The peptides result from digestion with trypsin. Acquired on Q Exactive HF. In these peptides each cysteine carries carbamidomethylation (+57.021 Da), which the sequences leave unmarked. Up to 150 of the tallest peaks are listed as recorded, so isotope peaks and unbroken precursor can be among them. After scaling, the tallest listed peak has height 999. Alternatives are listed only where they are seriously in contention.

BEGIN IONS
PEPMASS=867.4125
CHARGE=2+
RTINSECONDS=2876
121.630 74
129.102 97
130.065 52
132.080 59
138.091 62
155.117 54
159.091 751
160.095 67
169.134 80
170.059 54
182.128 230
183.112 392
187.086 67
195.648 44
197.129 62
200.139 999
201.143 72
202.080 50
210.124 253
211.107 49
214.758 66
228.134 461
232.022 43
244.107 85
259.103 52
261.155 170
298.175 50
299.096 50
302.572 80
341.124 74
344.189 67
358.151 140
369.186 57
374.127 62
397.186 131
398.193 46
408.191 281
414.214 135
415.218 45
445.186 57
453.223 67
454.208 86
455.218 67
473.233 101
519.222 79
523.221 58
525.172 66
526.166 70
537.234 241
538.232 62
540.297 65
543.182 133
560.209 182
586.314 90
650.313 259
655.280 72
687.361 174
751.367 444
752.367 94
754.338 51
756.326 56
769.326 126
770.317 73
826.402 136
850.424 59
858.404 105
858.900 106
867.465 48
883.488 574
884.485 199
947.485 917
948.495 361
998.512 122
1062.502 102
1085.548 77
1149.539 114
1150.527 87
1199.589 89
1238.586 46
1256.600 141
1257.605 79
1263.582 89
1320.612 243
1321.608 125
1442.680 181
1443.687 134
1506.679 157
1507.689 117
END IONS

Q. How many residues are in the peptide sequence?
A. It has 15 residues.

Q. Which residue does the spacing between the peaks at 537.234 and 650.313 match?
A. Observed difference: 113.079. Matching residue: leucine or isoleucine (L/I). Residue mass: 113.084.

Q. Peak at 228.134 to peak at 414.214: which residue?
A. That is a gap of 186.080, so it matches tryptophan (W) (residue mass 186.079).

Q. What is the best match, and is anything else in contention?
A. QVWGNSDPVTLEM(ox)NK
Conf.: firm, 99%

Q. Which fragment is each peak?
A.
ion	m/z
y1-H2O	129.102
imm. W	159.091
imm. W iso1	160.095
PV-CO internal	169.134
PV internal	197.129
a2	200.139
a2 iso1	201.143
NS internal	202.080
b2-H2O	210.124
b2-NH3	211.107
b2	228.134
WG internal	244.107
GNS internal	259.103
y2	261.155
PVT internal	298.175
WGN internal	358.151
GNSD internal	374.127
b3-NH3	397.186
b3-NH3 iso1	398.193
y3	408.191
b3	414.214
b3 iso1	415.218
b4-H2O	453.223
b4-NH3	454.208
y4-CH4SO	473.233
y4-H2O	519.222
y4	537.234
PVTLE internal	540.297
y5-CH4SO	586.314
y5	650.313
b6-NH3	655.280
y6-CH4SO	687.361
y6	751.367
y6 iso1	752.367
b7-H2O	769.326
b7-NH3	770.317
y7	850.424
precursor-H2O^2	858.404
precursor-H2O^2 iso1	858.900
y8-CH4SO	883.488
y8-CH4SO iso1	884.485
y8	947.485
y8 iso1	948.495
y9-CH4SO	998.512
y9	1062.502
y10-CH4SO	1085.548
y10	1149.539
y11-CH4SO	1199.589
y12-CH4SO	1256.600
y12-CH4SO iso1	1257.605
y11	1263.582
y12	1320.612
y12 iso1	1321.608
y13-CH4SO	1442.680
y13-CH4SO iso1	1443.687
y13	1506.679
y13 iso1	1507.689

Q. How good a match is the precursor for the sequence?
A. The theoretical m/z is 867.4118, which gives an error of +0.8 ppm.

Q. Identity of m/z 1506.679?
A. That's y13 at m/z 1506.679, in other words the last 13 residues (WGNSDPVTLEMNK), charge 1+.

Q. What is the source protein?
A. Nephrocystin 3-like N-terminal domain-containing protein (ASPBRDRAFT_162737, A0A1L9U5M6), residues 1844 to 1858.

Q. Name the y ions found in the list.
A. y2, y3, y4, y5, y6, y7, y8, y9, y10, y11, y12 and y13.